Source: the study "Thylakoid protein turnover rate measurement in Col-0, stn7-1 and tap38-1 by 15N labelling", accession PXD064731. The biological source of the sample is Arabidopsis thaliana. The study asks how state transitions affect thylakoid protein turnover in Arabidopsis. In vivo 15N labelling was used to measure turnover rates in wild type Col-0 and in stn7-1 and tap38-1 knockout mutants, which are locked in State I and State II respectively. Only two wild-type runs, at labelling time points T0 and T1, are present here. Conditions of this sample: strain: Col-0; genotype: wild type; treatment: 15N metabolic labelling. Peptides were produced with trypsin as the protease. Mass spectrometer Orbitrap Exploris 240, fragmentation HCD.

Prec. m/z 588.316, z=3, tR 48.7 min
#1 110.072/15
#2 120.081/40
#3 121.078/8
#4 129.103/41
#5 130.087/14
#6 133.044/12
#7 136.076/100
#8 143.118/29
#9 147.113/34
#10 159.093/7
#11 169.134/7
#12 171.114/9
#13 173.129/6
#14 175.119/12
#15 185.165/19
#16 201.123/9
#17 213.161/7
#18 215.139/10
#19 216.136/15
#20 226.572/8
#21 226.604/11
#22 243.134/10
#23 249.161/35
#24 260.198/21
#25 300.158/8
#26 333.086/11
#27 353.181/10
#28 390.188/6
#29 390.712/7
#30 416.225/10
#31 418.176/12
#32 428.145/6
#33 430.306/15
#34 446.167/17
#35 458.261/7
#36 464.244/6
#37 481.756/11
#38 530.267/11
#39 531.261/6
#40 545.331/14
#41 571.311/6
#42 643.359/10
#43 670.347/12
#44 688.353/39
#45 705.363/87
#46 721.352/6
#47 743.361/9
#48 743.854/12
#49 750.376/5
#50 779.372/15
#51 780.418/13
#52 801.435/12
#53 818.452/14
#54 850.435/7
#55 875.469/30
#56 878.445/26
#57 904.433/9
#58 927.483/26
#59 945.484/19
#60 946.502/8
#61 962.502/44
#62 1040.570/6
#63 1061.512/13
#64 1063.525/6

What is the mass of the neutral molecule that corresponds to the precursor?
The neutral mass is 1761.926 Da, from (m/z − 1.00728) × 3.

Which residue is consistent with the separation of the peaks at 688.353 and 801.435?
The residue mass of leucine or isoleucine (L/I) is 113.084, which matches the gap of 113.082.

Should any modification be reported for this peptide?
Yes, it has carbamidomethylation on C11.

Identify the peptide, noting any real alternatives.
SKIETELSGIC(+57.02)DGILK (confident)

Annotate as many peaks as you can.
129.103 y1-H2O, 130.087 y1-NH3, 133.044 C(cam) immonium, 143.118 int(GI-CO), 147.113 y1, 171.114 int(GI), 173.129 int(LS-CO), 201.123 int(LS), 215.139 int(IE-CO), 216.136 b2, 243.134 int(IE), 260.198 y2, 333.086 int(C(+57.02)DG), 353.181 y6^2+, 418.176 int(SGIC(+57.02)), 430.306 y4, 458.261 b4, 464.244 b9-H2O^2+, 481.756 y9^2+, 545.331 y5, 670.347 b6-H2O, 688.353 b6, 705.363 y6, 743.361 b14-H2O^2+, 743.854 b14-NH3^2+, 801.435 b7, 818.452 y7, 875.469 y8, 927.483 b9-H2O, 945.484 b9, 962.502 y9, 1040.570 b10-H2O
Probably mixed in: YLDDNTIFHLNPSGR, charge 3, m/z 587.96; its peaks: 175.119 y1, 416.225 y4, 530.267 y5, 643.359 y6, 780.418 y7